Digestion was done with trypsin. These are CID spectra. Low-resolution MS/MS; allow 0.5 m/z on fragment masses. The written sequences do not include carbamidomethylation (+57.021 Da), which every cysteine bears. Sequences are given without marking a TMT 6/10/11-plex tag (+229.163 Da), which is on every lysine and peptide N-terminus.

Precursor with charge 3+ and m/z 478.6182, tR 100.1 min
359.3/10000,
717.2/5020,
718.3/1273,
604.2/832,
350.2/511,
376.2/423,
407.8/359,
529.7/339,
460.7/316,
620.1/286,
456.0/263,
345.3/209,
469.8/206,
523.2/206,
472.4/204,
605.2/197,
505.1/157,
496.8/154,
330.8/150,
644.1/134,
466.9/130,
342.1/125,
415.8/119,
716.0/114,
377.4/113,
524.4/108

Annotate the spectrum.
| m/z | ion |
|---|---|
| 376.2 | y1 +K |
| 620.1 | y3 +DE |
| 717.2 | y4 +P |
| 604.2 | b3 +IFN |
| 407.8 | b5^2+ +IP |
| 529.7 | b7^2+ +DE |
| 359.3 | y4^2+ or b4^2+ |
| 605.2 | b3 13C |
| 718.3 | y4 13C |

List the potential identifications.
IFNIPDEK
Probability correct: 0.99

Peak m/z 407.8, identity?
The peak at m/z 407.8 is b5^2+: the first 5 residues (IFNIP), charge 2+.

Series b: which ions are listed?
b3, b5 and b7.

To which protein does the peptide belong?
Ubiquitin carboxyl-terminal hydrolase 15 (Usp15, Q8R5H1), residues 168 to 175.

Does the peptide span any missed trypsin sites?
No.